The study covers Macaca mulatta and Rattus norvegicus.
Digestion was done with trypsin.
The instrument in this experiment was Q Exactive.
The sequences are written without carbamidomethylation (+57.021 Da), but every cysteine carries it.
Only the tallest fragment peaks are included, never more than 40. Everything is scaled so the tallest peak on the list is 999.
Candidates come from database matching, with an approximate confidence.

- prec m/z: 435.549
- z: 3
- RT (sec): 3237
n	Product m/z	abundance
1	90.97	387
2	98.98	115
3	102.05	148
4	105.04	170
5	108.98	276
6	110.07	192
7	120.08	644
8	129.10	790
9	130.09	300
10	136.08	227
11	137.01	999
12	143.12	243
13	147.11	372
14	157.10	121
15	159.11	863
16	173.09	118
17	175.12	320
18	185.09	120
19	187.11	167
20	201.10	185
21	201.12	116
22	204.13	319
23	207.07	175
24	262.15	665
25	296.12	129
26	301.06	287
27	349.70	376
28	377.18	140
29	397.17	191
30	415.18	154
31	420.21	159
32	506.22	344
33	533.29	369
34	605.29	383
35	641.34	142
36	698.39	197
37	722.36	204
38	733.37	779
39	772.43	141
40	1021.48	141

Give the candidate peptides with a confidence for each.
1. SVPSETVVEDSR - secure

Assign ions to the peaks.
* 159.11 = a2
* 262.15 = y2
* 605.29 = y5
* 506.22 = y4
* 175.12 = y1
* 187.11 = b2
* 415.18 = int(PSET)
* 102.05 = immonium E
* 1021.48 = y9
* 377.18 = y3

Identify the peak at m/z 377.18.
m/z 377.18 = y3; the last 3 residues (DSR), charge 1+.

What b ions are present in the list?
b2.

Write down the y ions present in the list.
y1, y2, y3, y4, y5 and y9.